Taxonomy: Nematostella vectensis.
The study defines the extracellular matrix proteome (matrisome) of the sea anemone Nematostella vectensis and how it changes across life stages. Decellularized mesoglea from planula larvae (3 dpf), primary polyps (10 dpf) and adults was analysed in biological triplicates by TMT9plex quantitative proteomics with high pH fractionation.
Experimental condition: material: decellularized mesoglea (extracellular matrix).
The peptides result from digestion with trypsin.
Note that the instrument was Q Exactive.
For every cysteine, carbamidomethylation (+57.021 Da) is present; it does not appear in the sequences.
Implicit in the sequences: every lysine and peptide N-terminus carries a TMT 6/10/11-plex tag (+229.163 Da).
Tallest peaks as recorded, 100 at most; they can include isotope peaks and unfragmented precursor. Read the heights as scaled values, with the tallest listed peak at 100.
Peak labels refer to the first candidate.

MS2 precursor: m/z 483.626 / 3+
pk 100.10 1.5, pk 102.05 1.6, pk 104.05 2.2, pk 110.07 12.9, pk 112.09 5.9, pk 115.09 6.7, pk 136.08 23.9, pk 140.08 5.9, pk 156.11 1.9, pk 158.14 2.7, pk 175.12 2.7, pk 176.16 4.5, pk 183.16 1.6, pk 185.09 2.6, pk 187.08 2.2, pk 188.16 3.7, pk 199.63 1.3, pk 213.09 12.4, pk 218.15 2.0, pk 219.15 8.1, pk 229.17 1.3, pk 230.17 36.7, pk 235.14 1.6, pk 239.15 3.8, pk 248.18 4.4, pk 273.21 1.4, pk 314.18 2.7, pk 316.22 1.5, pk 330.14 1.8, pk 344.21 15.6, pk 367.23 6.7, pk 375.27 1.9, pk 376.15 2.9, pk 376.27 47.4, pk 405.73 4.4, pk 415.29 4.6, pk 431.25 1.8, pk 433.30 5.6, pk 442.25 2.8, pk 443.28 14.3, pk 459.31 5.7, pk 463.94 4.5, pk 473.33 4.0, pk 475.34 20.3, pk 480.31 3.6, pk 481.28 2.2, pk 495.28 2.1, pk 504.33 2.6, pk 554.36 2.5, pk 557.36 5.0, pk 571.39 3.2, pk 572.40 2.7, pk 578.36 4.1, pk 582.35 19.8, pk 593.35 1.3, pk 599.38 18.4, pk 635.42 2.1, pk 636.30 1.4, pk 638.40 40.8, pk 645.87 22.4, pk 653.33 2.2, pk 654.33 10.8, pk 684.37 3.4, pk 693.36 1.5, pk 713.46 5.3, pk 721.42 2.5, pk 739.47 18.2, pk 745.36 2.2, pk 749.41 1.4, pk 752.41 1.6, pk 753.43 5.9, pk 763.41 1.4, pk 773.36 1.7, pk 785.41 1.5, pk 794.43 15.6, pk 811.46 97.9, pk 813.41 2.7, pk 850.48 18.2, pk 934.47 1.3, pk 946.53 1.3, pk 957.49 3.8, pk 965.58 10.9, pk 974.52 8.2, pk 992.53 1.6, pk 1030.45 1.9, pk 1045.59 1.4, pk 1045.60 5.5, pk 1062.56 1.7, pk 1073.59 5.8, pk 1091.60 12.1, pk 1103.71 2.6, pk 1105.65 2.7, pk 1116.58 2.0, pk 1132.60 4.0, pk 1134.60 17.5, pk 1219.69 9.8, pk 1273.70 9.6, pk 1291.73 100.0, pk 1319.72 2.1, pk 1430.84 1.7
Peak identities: y1 (376.27), y2 (475.34), y3 (638.40), y4 (753.43), y5 (850.48), y7 (1105.65), b1 (344.21), b2 (443.28), b3 (599.38), b5 (811.46), b6 (974.52), b7 (1073.59), y6-NH3++ (495.28), b3-NH3 (582.35), b5-NH3 (794.43), b6-NH3 (957.49), a1 (316.22), a2 (415.29), a3 (571.39), a6 (946.53), int. PD-CO (185.09), int. PD (213.09), int. PDY (376.15), imm R-NH3 (112.09), imm Y (136.08), whole tag (230.17)
First choice: NVRPDYVK, probability 0.99
Mods: only the fixed ones | Cleavages seen: 7 of 7 | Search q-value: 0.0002 | Organism: Nematostella vectensis